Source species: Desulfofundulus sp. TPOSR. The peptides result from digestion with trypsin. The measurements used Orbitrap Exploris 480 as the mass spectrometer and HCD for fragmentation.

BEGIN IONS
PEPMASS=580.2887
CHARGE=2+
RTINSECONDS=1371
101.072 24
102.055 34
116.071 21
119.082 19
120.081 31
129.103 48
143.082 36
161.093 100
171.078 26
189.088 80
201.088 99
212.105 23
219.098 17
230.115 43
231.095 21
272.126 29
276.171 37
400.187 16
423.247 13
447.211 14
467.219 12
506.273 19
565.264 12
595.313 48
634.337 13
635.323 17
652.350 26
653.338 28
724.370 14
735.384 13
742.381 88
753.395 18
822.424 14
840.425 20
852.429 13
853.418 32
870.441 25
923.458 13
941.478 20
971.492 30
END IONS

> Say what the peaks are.
a2 = 161.093 | y2-H2O = 201.088 | y6 = 742.381 | b2 = 189.088 | y5 = 595.313 | int. TQ = 230.115 | int. FK = 276.171 | E immonium = 102.055 | y7-NH3 = 853.418 | F immonium = 120.081 | y8 = 971.492 | b3-H2O = 272.126 | b2-H2O = 171.078 | y7 = 870.441 | Q immonium = 101.072 | int. TQ-H2O = 212.105 | b8 = 941.478 | b7 = 840.425 | y2 = 219.098 | b4-H2O = 400.187 | b7-H2O = 822.424 | y6-H2O = 724.370 | y7-H2O = 852.429 | b5 = 565.264 | y4 = 467.219

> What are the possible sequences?
TSTQFKFTEA
Estimated confidence: almost certain
Next best: none

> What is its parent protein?
Dissimilatory-type sulfite reductase subunit beta (dsrB, A0A6N7IRC3, Desulfofundulus thermobenzoicus), residues 374 to 383 (not unique: other genes encoding it, 1).